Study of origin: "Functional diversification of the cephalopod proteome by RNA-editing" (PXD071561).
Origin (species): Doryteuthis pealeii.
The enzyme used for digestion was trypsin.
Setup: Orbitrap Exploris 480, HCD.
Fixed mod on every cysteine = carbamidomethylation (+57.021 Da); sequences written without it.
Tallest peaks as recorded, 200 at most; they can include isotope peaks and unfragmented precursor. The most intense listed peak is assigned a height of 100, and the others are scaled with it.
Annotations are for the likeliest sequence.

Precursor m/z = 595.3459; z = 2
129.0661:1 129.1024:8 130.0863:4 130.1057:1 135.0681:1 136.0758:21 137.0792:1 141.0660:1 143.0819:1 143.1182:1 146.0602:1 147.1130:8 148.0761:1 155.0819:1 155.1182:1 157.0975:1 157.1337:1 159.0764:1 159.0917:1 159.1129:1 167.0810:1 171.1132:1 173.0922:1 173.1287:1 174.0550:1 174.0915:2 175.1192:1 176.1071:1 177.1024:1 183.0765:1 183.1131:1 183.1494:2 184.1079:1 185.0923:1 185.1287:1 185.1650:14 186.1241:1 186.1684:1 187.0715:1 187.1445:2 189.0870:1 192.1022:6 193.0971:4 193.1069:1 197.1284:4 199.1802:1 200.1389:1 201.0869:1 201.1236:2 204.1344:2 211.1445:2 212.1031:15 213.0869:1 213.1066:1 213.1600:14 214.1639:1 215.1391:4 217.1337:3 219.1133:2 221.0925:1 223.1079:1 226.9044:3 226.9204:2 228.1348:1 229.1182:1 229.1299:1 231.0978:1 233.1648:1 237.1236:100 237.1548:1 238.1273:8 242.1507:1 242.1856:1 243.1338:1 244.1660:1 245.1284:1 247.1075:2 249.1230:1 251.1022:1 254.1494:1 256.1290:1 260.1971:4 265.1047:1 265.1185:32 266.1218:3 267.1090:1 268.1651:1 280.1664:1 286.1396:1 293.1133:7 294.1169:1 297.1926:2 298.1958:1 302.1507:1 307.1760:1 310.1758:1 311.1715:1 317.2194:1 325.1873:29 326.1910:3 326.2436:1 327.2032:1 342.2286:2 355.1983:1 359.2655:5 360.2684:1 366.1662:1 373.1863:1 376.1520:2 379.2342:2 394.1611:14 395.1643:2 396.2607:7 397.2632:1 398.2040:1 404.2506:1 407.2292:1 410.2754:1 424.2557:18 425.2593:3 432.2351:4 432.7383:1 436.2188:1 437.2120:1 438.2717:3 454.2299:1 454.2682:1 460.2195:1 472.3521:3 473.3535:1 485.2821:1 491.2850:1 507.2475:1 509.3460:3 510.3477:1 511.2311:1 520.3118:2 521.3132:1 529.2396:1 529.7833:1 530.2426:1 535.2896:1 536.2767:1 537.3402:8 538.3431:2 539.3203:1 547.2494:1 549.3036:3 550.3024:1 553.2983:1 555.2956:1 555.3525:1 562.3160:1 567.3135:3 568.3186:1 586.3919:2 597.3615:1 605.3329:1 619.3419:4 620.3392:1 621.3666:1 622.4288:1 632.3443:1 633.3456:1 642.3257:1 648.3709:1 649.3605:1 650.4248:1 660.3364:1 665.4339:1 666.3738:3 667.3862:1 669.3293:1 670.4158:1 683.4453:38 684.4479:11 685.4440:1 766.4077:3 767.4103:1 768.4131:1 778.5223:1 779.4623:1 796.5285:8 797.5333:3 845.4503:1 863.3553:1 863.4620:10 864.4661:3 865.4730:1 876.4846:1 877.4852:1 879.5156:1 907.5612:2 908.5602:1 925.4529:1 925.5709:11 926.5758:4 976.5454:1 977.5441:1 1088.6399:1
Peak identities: 147.1130 [y1], 260.1971 [y2], 359.2655 [y3], 472.3521 [y4], 586.3919 [y5], 683.4453 [y6], 342.2286 [y6(2+)], 796.5285 [y7], 925.5709 [y8], 1088.6399 [y9], 265.1185 [b2], 394.1611 [b3], 507.2475 [b4], 129.1024 [y1-H2O], 130.0863 [y1-NH3], 242.1856 [y2-H2O], 907.5612 [y8-H2O], 247.1075 [b2-H2O], 376.1520 [b3-H2O], 237.1236 [a2], 366.1662 [a3], 183.1494 [int(IP-CO)], 184.1079 [int(PN-CO)], 185.1650 [int(LV-CO)], 200.1389 [int(NL-CO)], 211.1445 [int(IP)], 212.1031 [int(PN)], 213.1600 [int(LV)], 215.1391 [int(EI-CO)], 228.1348 [int(NL)], 243.1338 [int(EI)], 293.1133 [int(YE)], 325.1873 [int(IPN)], 326.2436 [int(LVL)], 327.2032 [int(NLV)], 424.2557 [int(PNLV)], 438.2717 [int(IPNL)], 454.2299 [int(EIPN)], 537.3402 [int(PNLVL)], 136.0758 [imm Y], 130.1057 [y1-H2O+i], 137.0792 [imm Y+i], 186.1684 [int(LV-CO)+i], 213.1066 [int(PN)+i], 214.1639 [int(LV)+i], 238.1273 [a2+i], 266.1218 [b2+i], 294.1169 [int(YE)+i], 326.1910 [int(IPN)+i], 360.2684 [y3+i], 395.1643 [b3+i], 425.2593 [int(PNLV)+i], 473.3535 [y4+i], 538.3431 [int(PNLVL)+i], 684.4479 [y6+i], 797.5333 [y7+i], 908.5602 [y8-H2O+i], 926.5758 [y8+i]
Assignment: TYEIPNLVLK (near certain, 99%)
Modifications: none
Molecular formula: C56H92N12O16
Theoretical neutral mass: 1188.6754 Da
Error: +1.5 ppm
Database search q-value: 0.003
Protein match: 70 kDa neurofilament protein (Q01241)
Location: 549-558
Observed mass: 1188.677 Da